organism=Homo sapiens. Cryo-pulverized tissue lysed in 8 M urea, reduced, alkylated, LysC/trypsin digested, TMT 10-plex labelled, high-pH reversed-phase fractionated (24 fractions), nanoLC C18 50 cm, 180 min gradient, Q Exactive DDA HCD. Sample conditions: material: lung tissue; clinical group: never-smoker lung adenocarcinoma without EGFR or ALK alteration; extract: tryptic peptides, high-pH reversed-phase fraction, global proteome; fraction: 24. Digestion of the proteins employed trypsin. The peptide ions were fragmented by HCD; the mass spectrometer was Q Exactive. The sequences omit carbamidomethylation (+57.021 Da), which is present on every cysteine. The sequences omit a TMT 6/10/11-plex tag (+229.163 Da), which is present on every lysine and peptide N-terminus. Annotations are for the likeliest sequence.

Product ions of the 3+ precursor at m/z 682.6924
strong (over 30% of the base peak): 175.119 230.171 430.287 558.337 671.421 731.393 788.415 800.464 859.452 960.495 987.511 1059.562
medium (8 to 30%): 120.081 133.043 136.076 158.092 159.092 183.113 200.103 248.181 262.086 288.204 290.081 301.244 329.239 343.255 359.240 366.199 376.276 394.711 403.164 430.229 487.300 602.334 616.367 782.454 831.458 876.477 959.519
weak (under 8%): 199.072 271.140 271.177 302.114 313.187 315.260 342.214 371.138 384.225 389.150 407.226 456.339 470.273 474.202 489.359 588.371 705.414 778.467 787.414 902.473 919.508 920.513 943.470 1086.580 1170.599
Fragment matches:
y1 +R	175.12
y2 +L	288.20
y3 +A	359.24
y4 +Q	487.30
y5 +A	558.34
y6 +L	671.42
y7 +E	800.46
y8 +C	960.50
y9 +V	1059.56
b1 +V	329.24
b2 +T	430.29
b3 +W	616.37
b4 +D	731.39
b5 +G	788.42
b6 +A	859.45
b7 +Q	987.51
b8 +V	1086.58
y1-NH3	158.09
y2-NH3	271.18
y3-NH3	342.21
y4-NH3	470.27
y7-H2O	782.45
y8-NH3	943.47
y10-NH3	1170.60
a1	301.24
a3	588.37
a6	831.46
a7	959.52
AQ internal	200.10
CE-CO internal	262.09
AQA internal	271.14
CE internal	290.08
WD internal	302.11
LAQ internal	313.19
VCE-H2O internal	371.14
LAQA internal	384.23
VCE internal	389.15
TWD internal	403.16
CELA internal	474.20
imm C(cam)	133.04
imm W	159.09
tag ion	230.17
Best match: VTWDGAQVCELAQALR
Reliability: almost certain
Mods: only the fixed ones
Formula: C86[13C]4H145N24[15N]O27S
Calculated mass: 2045.0567 Da
Mass error: -0.6 ppm
Matched intensity: 82%
Source protein: Proto-oncogene vav (VAV1, P15498)
Protein's organism: Homo sapiens
Order not fixed by the main ion series: none